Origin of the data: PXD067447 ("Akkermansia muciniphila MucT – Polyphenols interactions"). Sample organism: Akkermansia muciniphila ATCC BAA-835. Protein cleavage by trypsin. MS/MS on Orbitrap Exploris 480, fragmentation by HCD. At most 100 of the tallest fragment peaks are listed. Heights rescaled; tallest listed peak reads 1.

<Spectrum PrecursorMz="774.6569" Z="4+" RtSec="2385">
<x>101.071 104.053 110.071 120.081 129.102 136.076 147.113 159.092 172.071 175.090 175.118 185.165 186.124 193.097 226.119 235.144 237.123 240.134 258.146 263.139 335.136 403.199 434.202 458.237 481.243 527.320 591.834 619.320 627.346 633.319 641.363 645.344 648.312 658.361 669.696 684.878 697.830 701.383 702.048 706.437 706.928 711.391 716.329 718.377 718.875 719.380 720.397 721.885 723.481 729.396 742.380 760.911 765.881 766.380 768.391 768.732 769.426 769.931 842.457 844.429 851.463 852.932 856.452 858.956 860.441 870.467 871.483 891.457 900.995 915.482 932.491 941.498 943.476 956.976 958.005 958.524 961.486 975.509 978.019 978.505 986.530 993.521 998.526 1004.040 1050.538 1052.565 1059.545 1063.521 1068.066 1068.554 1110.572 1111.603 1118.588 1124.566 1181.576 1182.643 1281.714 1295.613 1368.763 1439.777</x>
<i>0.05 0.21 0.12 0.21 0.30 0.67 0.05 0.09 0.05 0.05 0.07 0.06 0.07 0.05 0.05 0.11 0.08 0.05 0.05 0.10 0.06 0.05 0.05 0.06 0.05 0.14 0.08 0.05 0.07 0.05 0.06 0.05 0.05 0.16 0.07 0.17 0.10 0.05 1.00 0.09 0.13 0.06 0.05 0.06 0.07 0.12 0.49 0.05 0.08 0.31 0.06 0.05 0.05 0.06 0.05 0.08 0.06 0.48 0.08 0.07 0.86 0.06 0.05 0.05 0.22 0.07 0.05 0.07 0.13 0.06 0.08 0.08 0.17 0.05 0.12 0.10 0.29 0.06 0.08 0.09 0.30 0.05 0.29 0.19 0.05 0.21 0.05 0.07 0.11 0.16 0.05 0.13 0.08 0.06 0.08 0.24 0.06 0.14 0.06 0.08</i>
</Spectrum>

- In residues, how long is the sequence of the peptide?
  Peptide length = 29 residues.

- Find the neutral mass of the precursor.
  3094.598 Da. Working: subtract the proton mass 1.00728 from the m/z, then multiply by 4.

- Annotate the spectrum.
  104.053 imm M; 110.071 imm H; 129.102 y1-H2O; 136.076 imm Y; 147.113 y1; 172.071 int GN; 226.119 b2-H2O; 235.144 int VY-CO; 240.134 int VAS-H2O; 258.146 int VAS; 263.139 int VY; 335.136 int YGN; 434.202 int YGNV; 481.243 b9²⁺; 527.320 b5; 591.834 y11²⁺; 627.346 y5; 641.363 y12²⁺; 648.312 b12²⁺; 658.361 b6; 684.878 y13²⁺; 711.391 b7-H2O; 720.397 y14²⁺; 729.396 b7; 742.380 y6; 769.931 y15²⁺; 842.457 y16-H2O²⁺; 851.463 y16²⁺; 860.441 b8; 870.467 y7; 900.995 y17²⁺; 941.498 y8; 943.476 b9-H2O; 958.005 y18²⁺; 961.486 b9; 978.019 y19-NH3²⁺; 986.530 y19²⁺; 998.526 y9; 1059.545 y20-NH3²⁺; 1068.066 y20²⁺; 1111.603 y10; 1118.588 y21²⁺; 1181.576 b11; 1182.643 y11; 1281.714 y12; 1295.613 b12; 1368.763 y13; 1439.777 y14

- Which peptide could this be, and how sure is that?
  KDLGLMAMTYGNVYVASVALGAKDEHTLK [high]